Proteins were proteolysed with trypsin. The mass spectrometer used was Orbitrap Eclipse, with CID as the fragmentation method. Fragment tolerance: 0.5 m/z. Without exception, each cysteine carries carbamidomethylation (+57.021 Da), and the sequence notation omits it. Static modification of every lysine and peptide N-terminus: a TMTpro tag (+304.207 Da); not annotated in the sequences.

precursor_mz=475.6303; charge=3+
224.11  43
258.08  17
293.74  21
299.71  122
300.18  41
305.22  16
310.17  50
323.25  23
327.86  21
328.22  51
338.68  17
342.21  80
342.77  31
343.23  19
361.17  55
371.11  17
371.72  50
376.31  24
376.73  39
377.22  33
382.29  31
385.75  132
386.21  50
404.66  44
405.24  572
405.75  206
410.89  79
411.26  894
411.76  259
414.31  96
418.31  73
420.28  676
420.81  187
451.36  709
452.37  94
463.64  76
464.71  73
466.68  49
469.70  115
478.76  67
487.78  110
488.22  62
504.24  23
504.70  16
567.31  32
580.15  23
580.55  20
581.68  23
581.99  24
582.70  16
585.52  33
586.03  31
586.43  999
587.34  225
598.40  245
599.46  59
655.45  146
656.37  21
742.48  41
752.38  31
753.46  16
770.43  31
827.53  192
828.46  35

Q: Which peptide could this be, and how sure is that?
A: LPAPSGFK (prob. 99%)

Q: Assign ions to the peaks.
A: 451.36 y1; 598.40 y2; 299.71 y2^2; 655.45 y3; 742.48 y4; 371.72 y4^2; 420.28 y5^2; 418.31 b1; 586.43 b3; 342.21 b4^2; 770.43 b5; 385.75 b5^2; 827.53 b6; 414.31 b6^2; 487.78 b7^2; 411.26 y5-H2O^2; 405.24 b6-H2O^2; 469.70 parent-H2O^3; 452.37 y1 M+1; 587.34 b3 M+1; 599.46 y2 M+1; 656.37 y3 M+1; 828.46 b6 M+1

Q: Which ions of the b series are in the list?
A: b1, b3, b4, b5, b6 and b7.

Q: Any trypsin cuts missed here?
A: No site was missed.

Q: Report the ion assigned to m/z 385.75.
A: What appears at m/z 385.75 is b5^2, namely the first 5 residues (LPAPS), charge 2+.